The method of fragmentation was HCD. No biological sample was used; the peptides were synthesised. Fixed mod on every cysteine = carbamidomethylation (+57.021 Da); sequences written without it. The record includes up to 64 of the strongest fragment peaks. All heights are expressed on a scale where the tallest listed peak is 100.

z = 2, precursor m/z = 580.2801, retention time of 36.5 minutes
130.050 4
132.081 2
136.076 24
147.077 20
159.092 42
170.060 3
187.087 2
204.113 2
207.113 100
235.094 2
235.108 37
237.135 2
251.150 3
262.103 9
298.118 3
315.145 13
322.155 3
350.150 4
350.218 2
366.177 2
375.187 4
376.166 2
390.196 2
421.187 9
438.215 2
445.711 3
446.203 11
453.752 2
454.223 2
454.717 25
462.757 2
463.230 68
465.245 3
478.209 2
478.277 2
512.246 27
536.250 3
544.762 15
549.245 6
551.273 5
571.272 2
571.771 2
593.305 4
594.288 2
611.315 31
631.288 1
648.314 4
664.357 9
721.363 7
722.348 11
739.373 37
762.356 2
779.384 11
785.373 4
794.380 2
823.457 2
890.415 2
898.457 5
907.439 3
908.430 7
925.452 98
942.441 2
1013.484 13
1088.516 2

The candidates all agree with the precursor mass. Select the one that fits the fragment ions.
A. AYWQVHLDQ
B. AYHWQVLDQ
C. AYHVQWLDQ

Best fit: A
How many b and y ions match? 17 for A, 11 for B and 11 for C.

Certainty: 0.99
Ions assigned:
ion	m/z
y1-NH3	130.050
immonium Y	136.076
y1	147.077
immonium W	159.092
a2	207.113
b2	235.108
int. VH	237.135
int. HL	251.150
y2	262.103
int. WQ	315.145
int. YW-CO	322.155
int. YW	350.150
int. VHL	350.218
int. HLD	366.177
y3	375.187
b3	421.187
y7-H2O(2+)	454.223
y7-NH3(2+)	454.717
y7(2+)	463.230
int. VHLD	465.245
int. YWQ	478.209
int. QVHL	478.277
y4	512.246
y8-NH3(2+)	536.250
y8(2+)	544.762
b4	549.245
int. WQVH	551.273
precursor-H2O(2+)	571.272
precursor-NH3(2+)	571.771
y5-H2O	593.305
y5-NH3	594.288
y5	611.315
b5-NH3	631.288
b5	648.314
y6-H2O	721.363
y6-NH3	722.348
y6	739.373
b6	785.373
b7	898.457
y7-H2O	907.439
y7-NH3	908.430
y7	925.452
b8	1013.484
y8	1088.516